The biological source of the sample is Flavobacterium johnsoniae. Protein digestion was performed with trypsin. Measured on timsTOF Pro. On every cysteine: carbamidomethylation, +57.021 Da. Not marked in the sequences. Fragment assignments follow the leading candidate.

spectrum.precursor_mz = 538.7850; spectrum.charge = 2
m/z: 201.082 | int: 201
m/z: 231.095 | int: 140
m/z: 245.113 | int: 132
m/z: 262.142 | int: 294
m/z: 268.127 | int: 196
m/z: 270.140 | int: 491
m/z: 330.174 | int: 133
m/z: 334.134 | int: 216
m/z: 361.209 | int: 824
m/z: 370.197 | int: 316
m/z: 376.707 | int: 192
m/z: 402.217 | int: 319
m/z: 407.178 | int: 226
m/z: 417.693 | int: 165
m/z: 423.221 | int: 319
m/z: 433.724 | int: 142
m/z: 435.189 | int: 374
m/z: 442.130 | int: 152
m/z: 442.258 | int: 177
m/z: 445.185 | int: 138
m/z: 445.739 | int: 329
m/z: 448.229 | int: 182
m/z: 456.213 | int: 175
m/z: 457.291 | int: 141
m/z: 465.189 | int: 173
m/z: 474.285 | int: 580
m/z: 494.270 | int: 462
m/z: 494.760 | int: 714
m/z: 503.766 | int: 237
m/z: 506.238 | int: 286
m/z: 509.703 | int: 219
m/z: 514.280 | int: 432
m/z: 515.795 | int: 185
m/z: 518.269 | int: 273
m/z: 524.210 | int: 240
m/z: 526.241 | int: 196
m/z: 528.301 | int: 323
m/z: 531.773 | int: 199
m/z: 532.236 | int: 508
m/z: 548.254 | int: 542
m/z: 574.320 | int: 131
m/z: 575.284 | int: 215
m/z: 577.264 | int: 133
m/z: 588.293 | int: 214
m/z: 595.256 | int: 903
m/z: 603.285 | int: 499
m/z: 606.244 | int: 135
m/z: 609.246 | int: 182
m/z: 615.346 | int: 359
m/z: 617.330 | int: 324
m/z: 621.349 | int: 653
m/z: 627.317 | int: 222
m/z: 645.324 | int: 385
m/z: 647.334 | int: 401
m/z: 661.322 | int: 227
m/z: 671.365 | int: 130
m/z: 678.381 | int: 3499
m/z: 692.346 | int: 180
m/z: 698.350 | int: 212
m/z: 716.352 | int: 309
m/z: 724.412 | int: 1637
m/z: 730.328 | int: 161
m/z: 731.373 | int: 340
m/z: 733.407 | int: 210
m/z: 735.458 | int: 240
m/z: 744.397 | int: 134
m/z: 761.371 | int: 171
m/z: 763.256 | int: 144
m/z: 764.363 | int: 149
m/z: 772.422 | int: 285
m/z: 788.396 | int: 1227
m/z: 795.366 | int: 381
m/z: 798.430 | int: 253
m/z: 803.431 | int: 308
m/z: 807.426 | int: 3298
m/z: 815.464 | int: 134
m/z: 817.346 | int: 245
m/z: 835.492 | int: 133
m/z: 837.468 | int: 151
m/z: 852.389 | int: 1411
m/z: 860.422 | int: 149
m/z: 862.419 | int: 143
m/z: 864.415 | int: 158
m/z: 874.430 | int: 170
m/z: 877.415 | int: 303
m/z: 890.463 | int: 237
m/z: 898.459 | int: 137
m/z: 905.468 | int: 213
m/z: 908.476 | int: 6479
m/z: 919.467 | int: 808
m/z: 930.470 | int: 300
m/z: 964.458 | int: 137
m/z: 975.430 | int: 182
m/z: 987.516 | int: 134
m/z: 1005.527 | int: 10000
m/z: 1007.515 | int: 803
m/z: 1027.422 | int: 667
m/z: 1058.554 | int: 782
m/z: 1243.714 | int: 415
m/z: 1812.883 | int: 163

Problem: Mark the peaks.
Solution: 1005.527 -> y9 | 908.476 -> y8 | 678.381 -> y6 | 807.426 -> y7 | 361.209 -> y3 | 494.760 -> y9-NH3²⁺ | 621.349 -> y5 | 474.285 -> y4 | 603.285 -> b6 | 270.140 -> b3 | 494.270 -> y9-H2O²⁺ | 645.324 -> int. PTEGFI | 435.189 -> int. TEGF | 445.739 -> y8-H2O²⁺ | 716.352 -> b7 | 930.470 -> b9 | 262.142 -> y2 | 890.463 -> y8-H2O | 575.284 -> a6 | 698.350 -> b7-H2O | 456.213 -> b5 | 987.516 -> y9-H2O | 245.113 -> y2-NH3

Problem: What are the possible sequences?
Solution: APTEGFIVDK
Estimated probability: 99%
Other possibilities: none